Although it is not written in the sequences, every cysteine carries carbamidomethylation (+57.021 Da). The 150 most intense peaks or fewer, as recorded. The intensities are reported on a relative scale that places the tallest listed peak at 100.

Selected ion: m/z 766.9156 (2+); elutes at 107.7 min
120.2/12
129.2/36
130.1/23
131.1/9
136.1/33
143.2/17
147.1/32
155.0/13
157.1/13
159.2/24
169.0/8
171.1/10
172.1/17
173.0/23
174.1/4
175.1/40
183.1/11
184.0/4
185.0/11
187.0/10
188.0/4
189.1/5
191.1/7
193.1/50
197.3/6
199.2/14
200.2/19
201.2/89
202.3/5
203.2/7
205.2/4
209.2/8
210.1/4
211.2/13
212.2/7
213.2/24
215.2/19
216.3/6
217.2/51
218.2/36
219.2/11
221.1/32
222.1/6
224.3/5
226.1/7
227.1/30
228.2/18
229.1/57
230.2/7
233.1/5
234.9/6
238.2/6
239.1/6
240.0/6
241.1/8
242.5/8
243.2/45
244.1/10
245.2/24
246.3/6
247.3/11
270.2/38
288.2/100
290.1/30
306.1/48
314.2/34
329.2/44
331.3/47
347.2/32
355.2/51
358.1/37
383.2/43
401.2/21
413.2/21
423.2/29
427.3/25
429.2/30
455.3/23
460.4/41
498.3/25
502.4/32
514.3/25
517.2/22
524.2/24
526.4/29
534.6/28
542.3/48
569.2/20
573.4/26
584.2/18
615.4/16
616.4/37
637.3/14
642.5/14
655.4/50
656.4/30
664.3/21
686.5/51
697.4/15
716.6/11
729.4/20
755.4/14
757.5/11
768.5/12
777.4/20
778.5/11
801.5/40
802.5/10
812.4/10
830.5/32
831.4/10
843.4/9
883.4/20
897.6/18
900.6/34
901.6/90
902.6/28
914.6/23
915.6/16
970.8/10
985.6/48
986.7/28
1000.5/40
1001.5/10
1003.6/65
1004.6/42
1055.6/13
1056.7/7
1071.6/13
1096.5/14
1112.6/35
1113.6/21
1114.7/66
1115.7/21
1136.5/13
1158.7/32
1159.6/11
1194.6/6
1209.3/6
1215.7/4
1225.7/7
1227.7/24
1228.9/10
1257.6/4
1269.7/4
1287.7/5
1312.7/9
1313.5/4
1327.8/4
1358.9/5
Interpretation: SSMIEALDLLIEAK [almost certain, 99%]
Mods: none
Calculated monoisotopic mass: 1531.8167 Da
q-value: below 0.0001
Precursor neutral mass: 1531.817 Da
Stretches of unproven order: A13-K14
Annotated peaks: y1-H2O (129.2); y1 or a2 (147.1); b2-H2O (157.1); b2 (175.1); y2 (218.2); b3-H2O (288.2); b3 (306.1); y3 (347.2); b4-H2O (401.2); y4 (460.4); y5 (573.4); y6 (686.5); y7 (801.5); y7 isotope (802.5); y8-NH3 (897.6); y8 (914.6); y8 isotope (915.6); y9 (985.6); y9 isotope (986.7); b10-H2O (1055.6); b10-H2O isotope (1056.7); y10 (1114.7); y10 isotope (1115.7); y11 (1227.7); y11 isotope (1228.9); a12 (1287.7)

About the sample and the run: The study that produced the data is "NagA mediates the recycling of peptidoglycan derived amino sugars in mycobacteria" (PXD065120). The sample is from Mycolicibacterium smegmatis. Conditions of this sample: material: whole cells; medium: Middlebrook 7H9; time: mid-exponential phase (OD600 0.8); genotype: wild type. The peptides result from digestion with trypsin. Note that the instrument was Orbitrap Fusion. Fragment tolerance: 0.5 m/z.